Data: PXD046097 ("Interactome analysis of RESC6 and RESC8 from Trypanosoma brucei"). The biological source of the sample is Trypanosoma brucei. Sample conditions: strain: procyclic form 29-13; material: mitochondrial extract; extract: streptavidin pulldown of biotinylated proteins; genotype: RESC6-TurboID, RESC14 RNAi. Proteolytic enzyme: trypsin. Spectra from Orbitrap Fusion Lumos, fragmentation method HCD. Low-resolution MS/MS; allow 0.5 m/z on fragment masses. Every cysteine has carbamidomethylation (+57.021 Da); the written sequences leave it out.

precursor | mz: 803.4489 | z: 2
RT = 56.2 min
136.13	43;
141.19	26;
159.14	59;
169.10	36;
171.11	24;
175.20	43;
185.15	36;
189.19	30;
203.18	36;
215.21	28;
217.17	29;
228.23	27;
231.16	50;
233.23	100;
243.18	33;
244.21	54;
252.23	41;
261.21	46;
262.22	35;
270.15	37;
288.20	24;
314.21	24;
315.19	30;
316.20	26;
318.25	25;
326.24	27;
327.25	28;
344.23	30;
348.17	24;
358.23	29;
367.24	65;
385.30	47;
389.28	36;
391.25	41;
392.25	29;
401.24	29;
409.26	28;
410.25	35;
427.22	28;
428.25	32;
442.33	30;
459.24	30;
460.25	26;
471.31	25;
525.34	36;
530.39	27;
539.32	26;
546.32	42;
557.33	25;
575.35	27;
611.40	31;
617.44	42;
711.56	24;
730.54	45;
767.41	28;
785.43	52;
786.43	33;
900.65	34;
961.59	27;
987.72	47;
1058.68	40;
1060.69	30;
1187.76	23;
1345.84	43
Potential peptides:
1. FLGTEASGILASQALK | almost certain
Modified residues: none
Calculated monoisotopic mass: 1604.8774 Da
Intensity explained: 31%
Cleavages seen: 10 of 15
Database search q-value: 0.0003
Observed mass: 1604.883 Da
Stretches of unproven order: F1-L2, G8-I9, Q13-K16
Peaks accounted for: 459.24 (y4) | 546.32 (y5) | 617.44 (y6) | 730.54 (y7) | 900.65 (y9) | 987.72 (y10) | 1058.68 (y11) | 1187.76 (y12) | 1345.84 (y14) | 261.21 (b2) | 318.25 (b3) | 1060.69 (b11) | 314.21 (y3-NH3) | 442.33 (y4-NH3) | 243.18 (b2-H2O) | 401.24 (b4-H2O) | 233.23 (a2) | 961.59 (a10)